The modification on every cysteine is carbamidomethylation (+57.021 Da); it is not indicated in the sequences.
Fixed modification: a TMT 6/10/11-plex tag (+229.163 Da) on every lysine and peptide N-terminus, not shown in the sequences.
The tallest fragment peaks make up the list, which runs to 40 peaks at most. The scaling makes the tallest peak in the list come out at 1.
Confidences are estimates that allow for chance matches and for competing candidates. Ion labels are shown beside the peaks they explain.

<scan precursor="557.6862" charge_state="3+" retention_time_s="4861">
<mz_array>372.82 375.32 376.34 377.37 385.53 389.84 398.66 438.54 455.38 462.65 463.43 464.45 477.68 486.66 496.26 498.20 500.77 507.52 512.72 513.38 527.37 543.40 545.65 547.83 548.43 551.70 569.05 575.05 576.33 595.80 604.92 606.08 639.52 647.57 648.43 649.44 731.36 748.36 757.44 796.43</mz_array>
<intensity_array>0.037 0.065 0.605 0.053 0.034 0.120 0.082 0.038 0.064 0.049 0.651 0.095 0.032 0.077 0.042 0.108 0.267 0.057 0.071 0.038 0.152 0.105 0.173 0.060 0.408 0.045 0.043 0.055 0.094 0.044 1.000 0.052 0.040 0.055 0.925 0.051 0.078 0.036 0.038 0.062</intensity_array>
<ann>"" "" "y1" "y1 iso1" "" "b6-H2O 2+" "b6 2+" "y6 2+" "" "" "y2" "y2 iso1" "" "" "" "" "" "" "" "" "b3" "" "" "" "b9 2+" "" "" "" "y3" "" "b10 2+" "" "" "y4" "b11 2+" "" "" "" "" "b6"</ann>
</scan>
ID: ALIPTALDALSK
Estimated confidence: high
Lower-ranked matches: ALLPTALDALSK (very low)
Modifications: only the fixed ones
Formula: C71[13C]8H137N15[15N]2O21
Calculated mass: 1670.0384 Da
Matched intensity: 71%
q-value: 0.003
Measured neutral mass: 1670.037 Da
Stretches of unproven order: A1-I3, P4-A6, L7-D8

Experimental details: The study covers Homo sapiens and Mus musculus. Recorded for this sample: material: sorted blood reticulocytes; method: TMT multiplexed, SPS-MS3 with FAIMS; fraction: BPRP fraction 07. Peptides were generated by digestion with trypsin. Fragmentation: CID. MS2 resolution: low (0.5 m/z tolerance).